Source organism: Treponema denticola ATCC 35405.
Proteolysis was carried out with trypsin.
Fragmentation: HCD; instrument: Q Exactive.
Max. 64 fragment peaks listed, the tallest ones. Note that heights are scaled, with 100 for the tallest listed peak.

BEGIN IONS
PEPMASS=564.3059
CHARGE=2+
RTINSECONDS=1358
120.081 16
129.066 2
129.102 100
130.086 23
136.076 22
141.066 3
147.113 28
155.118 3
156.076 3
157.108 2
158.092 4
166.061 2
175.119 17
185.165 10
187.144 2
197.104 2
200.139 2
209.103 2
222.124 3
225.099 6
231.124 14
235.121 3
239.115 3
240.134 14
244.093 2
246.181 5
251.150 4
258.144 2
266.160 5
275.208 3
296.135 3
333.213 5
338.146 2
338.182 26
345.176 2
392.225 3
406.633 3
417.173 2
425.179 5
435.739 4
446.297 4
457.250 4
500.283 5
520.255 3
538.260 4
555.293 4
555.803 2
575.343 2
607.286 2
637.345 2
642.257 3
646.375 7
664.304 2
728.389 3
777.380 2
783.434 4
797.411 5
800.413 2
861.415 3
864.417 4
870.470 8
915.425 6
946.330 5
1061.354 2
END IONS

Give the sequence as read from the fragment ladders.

Converting the precursor at m/z 564.3059 (2+) to neutral mass gives 1126.597 Da.

y-ion series, C-terminus onward, starting at 19.018 (water plus a proton):
y1 147.113: +128.095 = K
y2 246.181: +99.068 = V
y3 333.213: +87.032 = S
y4 446.297: +113.084 = L/I
y5 575.343: +129.046 = E
y6 646.375: +71.032 = A
y7 783.434: +137.059 = H
y8 870.470: +87.036 = S
Between the last y ion and the whole peptide (MH+): 257.13 = perhaps A + W, or E + K, or R + T (order unknown)

b ladder, read from the N-terminal end, beginning with a proton (1.007):
b2 258.144: +257.137 = perhaps E + K, or R + T (order unknown)
b3 345.176: +87.032 = S

So far the sequence reads (257.137 Da)SHAELSVK, with masses in place of the unread parts. I and L are not distinguished.

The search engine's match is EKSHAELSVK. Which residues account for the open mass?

The gap of 257.137 is EK, calculated 257.138.
Its calculated mass is 1126.598 Da, and the precursor gives 1126.597.

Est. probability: 99%
Annotation: 129.10 is y1-H2O+ | 130.09 is y1-NH3+ | 147.11 is y1+ | 240.13 is b2-H2O+ | 246.18 is y2+ | 258.14 is b2+ | 296.14 is internal SHA | 333.21 is y3+ | 338.15 is internal HAE | 345.18 is b3+ | 392.23 is y7++ | 425.18 is internal SHAE | 435.74 is y8++ | 446.30 is y4+ | 555.29 is precursor-H2O++ | 575.34 is y5+ | 646.38 is y6+ | 664.30 is b6-H2O+ | 777.38 is b7-H2O+ | 783.43 is y7+ | 864.42 is b8-H2O+ | 870.47 is y8+